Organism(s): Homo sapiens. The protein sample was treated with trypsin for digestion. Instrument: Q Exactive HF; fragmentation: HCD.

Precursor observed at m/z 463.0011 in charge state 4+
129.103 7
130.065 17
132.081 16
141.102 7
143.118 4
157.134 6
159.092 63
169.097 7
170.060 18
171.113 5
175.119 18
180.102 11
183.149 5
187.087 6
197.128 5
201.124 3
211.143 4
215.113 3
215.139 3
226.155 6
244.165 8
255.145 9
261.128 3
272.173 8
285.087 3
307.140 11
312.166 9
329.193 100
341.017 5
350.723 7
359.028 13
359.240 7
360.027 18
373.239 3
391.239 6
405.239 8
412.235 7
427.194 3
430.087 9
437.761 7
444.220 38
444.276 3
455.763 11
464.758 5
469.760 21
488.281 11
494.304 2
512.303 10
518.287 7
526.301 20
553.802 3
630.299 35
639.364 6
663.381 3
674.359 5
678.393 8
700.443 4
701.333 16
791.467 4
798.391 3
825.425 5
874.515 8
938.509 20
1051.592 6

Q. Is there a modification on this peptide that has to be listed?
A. Yes. To be listed: oxidation on M2.

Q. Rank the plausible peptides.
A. LM(+15.99)KHLGLEIPAWDGPR
Estimated probability: 99%

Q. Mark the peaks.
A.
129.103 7 n/a
130.065 17 n/a
132.081 16 n/a
141.102 7 internal PA-CO
143.118 4 internal LG-CO
157.134 6 n/a
159.092 63 W immonium
169.097 7 internal PA
170.060 18 n/a
171.113 5 internal LG
175.119 18 y1
180.102 11 n/a
183.149 5 internal IP-CO
187.087 6 n/a
197.128 5 b2-CH4SO
201.124 3 n/a
211.143 4 internal IP
215.113 3 n/a
215.139 3 n/a
226.155 6 n/a
244.165 8 n/a
255.145 9 y2-NH3
261.128 3 b2
272.173 8 y2
285.087 3 n/a
307.140 11 y5-NH3 2+
312.166 9 y3-NH3
329.193 100 y3
341.017 5 n/a
350.723 7 n/a
359.028 13 n/a
359.240 7 n/a
360.027 18 n/a
373.239 3 n/a
391.239 6 n/a
405.239 8 b7 2+
412.235 7 n/a
427.194 3 y4-NH3
430.087 9 n/a
437.761 7 n/a
444.220 38 y4
444.276 3 n/a
455.763 11 n/a
464.758 5 n/a
469.760 21 b8 2+
488.281 11 n/a
494.304 2 n/a
512.303 10 n/a
518.287 7 n/a
526.301 20 b9 2+
553.802 3 n/a
630.299 35 y5
639.364 6 b5
663.381 3 n/a
674.359 5 n/a
678.393 8 n/a
700.443 4 n/a
701.333 16 y6
791.467 4 n/a
798.391 3 y7
825.425 5 n/a
874.515 8 b8-CH4SO
938.509 20 b8
1051.592 6 b9

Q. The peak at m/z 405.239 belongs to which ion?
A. m/z 405.239 = b7 2+; the first 7 residues (LMKHLGL), charge 2+.

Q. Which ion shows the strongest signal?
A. At m/z 329.193: y3, corresponding to the last 3 residues (GPR), charge 1+.

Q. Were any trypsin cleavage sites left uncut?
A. Total missed: 1 (after K3).

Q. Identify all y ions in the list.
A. y1, y2, y3, y4, y5, y6 and y7.